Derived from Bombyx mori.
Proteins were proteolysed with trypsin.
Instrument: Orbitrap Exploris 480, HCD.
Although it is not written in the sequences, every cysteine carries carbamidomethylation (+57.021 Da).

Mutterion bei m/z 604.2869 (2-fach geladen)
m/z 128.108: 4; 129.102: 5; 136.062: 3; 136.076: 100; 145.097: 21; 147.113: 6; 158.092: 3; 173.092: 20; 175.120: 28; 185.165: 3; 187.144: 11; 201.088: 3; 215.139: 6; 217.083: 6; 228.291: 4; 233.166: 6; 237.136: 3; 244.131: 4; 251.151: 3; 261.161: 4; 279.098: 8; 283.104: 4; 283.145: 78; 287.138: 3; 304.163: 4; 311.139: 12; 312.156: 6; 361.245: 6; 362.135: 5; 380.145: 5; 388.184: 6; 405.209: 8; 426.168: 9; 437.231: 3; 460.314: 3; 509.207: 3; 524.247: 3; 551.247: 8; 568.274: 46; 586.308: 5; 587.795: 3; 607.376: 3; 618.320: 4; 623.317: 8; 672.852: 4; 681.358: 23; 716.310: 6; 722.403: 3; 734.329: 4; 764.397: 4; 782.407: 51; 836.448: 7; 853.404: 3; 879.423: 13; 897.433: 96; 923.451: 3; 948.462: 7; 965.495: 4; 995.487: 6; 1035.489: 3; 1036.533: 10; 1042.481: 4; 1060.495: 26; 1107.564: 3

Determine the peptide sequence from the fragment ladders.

The 2+ precursor at m/z 604.2869 corresponds to a neutral mass of 1206.559 Da.

The y series is read from the C-terminus and starts from water plus a proton (19.018):
y1 175.120: +156.102 = R
y2 304.163: +129.043 = E
y3 405.209: +101.046 = T
y4 568.274: +163.065 = Y
y5 681.358: +113.084 = L/I
y6 782.407: +101.049 = T
y7 897.433: +115.026 = D
y8 1060.495: +163.062 = Y
How far from the last y ion to MH+? 147.07 = F

b series (read from the N-terminus; start 1.007, a proton):
b2 311.139: +310.132 = a gap that fits F + Y (order open)
b3 426.168: +115.029 = D

The sequence assigned to this spectrum is FYDTIYTER, and its computed mass is 1206.556 Da. These steps cannot tell L from I.

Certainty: confident, 99%
Fragment ions: 136.076 -> imm Y, 158.092 -> y(1)-NH3, 175.120 -> y(1), 187.144 -> int(TI-CO), 215.139 -> int(TI), 217.083 -> int(DT), 279.098 -> int(YD), 283.145 -> a(2), 287.138 -> y(2)-NH3, 304.163 -> y(2), 311.139 -> b(2), 362.135 -> int(YDT-H2O), 380.145 -> int(YDT), 388.184 -> y(3)-NH3, 405.209 -> y(3), 426.168 -> b(3), 509.207 -> b(4)-H2O, 551.247 -> y(4)-NH3, 568.274 -> y(4), 681.358 -> y(5), 764.397 -> y(6)-H2O, 782.407 -> y(6), 879.423 -> y(7)-H2O, 897.433 -> y(7), 1042.481 -> y(8)-H2O, 1060.495 -> y(8)